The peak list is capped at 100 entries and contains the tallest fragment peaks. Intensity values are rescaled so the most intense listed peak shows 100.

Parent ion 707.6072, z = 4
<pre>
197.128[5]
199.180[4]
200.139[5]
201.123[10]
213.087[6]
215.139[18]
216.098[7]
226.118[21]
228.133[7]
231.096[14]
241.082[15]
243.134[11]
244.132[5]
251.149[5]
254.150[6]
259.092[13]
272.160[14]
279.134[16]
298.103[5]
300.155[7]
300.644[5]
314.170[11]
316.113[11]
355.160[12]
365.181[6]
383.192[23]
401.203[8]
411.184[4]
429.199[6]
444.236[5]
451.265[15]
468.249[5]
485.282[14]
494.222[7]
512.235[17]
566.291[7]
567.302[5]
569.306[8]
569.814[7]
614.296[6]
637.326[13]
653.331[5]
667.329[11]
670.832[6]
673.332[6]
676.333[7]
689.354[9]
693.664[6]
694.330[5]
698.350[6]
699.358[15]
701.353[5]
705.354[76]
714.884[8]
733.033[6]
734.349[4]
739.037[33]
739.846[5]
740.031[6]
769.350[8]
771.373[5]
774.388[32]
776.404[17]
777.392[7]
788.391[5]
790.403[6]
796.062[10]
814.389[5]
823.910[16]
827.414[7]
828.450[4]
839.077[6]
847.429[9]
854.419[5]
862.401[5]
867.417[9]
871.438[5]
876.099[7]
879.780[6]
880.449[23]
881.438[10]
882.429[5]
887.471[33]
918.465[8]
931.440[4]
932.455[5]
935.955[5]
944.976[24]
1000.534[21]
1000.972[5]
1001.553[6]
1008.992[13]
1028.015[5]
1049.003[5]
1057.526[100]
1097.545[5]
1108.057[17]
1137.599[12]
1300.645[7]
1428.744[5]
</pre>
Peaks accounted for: 1057.526 = y(17) 2+, 705.354 = y(17) 3+, 887.471 = y(7), 739.037 = y(18) 3+, 774.388 = y(6), 944.976 = y(15) 2+, 880.449 = y(14) 2+, 226.118 = internal PQ, 215.139 = internal LT, 1108.057 = y(18) 2+, 823.910 = y(13) 2+, 241.082 = internal EE-H2O, 451.265 = y(3), 272.160 = internal GLT, 231.096 = internal EE-CO, 259.092 = internal EE, 1008.992 = y(16) 2+, 637.326 = y(5), 355.160 = internal PQE, 1137.599 = y(9), 316.113 = internal EEG, 314.170 = b(3), 243.134 = internal LE, 714.884 = y(11) 2+, 569.306 = y(9) 2+, 401.203 = internal EGLT, 566.291 = y(4), 300.155 = internal EGL, 254.150 = internal GLT-H2O, 429.199 = internal LEEG, 871.438 = y(14)-H2O 2+, 197.128 = internal LT-H2O, 298.103 = internal EEG-H2O, 935.955 = y(15)-H2O 2+, 251.149 = internal HI, 1049.003 = y(17)-NH3 2+, 444.236 = y(7) 2+
Top hit: ALEEGLTPQEICDKYHIIHADIYR
ID confidence: 0.99
Error: -0.5 ppm
Backbone bonds with an ion: 14 of 23
Taxon: Homo sapiens
Measured neutral mass: 2826.400 Da

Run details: Sampled organism(s): Homo sapiens. Experimental condition: strain: HEK293; material: cell lysate; extract: GFP-Trap affinity pull-down. Proteins were subjected to digestion with trypsin. Setup: Q Exactive HF-X, HCD.